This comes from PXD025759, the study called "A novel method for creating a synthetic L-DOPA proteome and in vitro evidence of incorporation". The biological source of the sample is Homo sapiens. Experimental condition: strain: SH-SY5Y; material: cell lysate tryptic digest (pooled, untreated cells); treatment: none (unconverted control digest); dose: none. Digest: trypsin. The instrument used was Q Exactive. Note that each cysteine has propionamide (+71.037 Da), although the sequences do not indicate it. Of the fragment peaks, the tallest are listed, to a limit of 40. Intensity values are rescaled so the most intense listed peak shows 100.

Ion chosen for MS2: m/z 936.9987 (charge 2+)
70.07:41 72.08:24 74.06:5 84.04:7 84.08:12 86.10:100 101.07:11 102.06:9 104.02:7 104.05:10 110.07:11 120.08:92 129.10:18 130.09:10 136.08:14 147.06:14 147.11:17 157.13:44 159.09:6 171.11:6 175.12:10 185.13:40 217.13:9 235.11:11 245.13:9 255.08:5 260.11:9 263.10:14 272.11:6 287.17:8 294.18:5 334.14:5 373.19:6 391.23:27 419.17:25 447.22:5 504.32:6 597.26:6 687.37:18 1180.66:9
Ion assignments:
- y1 +K, 147.11
- y6, 687.37
- b2 +CP, 272.11
- b3 +F, 419.17
- y1-H2O, 129.10
- y1-NH3, 130.09
- a1, 147.06
- int(AL-CO), 157.13
- int(AL), 185.13
- int(PF-CO), 217.13
- int(PF), 245.13
- int(PFGA), 373.19
- immonium P, 70.07
- immonium V, 72.08
- immonium E-H2O, 84.04
- immonium K-NH3, 84.08
- immonium L/I, 86.10
- immonium E, 102.06
- immonium F, 120.08
Peptide: CPFGALSIVNLPSNLEK (fairly high)
Elemental formula: C84H137N21O25S | Calculated mass: 1871.9815 Da | Precursor error: +0.7 ppm | Backbone bonds with an ion: 4 of 16 | Source protein: ATP-binding cassette sub-family E member 1 (ABCE1, P61221) | Taxon: Homo sapiens